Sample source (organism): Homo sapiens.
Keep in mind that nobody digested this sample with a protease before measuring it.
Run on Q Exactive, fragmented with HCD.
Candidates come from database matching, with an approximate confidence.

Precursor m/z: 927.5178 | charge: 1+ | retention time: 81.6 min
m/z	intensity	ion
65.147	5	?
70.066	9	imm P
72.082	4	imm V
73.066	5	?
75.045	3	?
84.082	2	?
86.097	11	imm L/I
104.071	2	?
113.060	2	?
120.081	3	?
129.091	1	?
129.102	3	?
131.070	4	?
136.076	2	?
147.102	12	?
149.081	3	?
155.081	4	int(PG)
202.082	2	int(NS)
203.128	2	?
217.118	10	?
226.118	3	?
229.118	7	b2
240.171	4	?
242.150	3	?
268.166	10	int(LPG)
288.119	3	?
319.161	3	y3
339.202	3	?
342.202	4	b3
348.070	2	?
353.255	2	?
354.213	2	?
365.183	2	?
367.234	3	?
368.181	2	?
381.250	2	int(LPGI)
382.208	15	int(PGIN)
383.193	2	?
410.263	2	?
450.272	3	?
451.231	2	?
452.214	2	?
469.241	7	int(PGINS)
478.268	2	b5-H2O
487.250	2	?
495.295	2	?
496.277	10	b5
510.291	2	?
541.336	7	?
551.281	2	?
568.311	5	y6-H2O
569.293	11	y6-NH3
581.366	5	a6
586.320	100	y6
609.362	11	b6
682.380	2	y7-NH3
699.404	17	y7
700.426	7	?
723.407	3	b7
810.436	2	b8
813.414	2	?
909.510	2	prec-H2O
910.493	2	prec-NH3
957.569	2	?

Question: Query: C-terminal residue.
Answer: Residue: valine (V).

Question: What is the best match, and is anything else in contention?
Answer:
1. VELPGINSV	near certain, 99%

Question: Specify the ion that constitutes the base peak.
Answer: m/z 586.320 is due to y6, that is, the last 6 residues (PGINSV), charge 1+.

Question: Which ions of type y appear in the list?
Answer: y3, y6 and y7.

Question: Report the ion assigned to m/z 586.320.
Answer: At m/z 586.320: y6, corresponding to the last 6 residues (PGINSV), charge 1+.

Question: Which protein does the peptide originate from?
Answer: PIH1 domain-containing protein 2 (PIH1D2, Q8WWB5), residues 254 to 262.